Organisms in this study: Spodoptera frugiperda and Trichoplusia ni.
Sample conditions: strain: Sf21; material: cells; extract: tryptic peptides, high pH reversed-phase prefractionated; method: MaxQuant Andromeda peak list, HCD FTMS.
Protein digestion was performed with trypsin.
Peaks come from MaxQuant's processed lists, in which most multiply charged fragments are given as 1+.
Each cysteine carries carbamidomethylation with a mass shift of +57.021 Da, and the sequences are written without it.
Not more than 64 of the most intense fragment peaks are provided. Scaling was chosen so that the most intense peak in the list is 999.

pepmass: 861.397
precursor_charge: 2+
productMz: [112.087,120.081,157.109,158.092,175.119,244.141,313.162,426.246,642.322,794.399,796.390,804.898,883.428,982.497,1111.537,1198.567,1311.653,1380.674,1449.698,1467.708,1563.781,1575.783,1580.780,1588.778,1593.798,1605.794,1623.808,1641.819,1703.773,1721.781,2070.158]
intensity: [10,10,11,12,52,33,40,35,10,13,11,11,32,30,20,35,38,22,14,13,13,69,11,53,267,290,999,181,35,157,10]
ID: RSS[+79.9663]LSEVSGFSTASAR (98%)
PTMs: phosphorylation on S3
Molecular formula: C67H113N22O29P
Bonds covered: 8 of 15
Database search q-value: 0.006
Organism: Spodoptera frugiperda
Neutral mass: 1720.779 Da
Residues the ladder does not order: R1-S2, G9-A15
Ions assigned: imm R-NH3 (112.087), imm F (120.081), y1-H2O (157.109), y1-NH3 (158.092), y1 (175.119), b2 (244.141), b3-H3PO4 (313.162), b4-H3PO4 (426.246), b6-H3PO4 (642.322), y8 (796.390), y9 (883.428), y10 (982.497), y11 (1111.537), y12 (1198.567), y13 (1311.653), y14-H3PO4 (1380.674), b15-H3PO4 (1449.698), y15-H3PO4 (1467.708), parent (1721.781)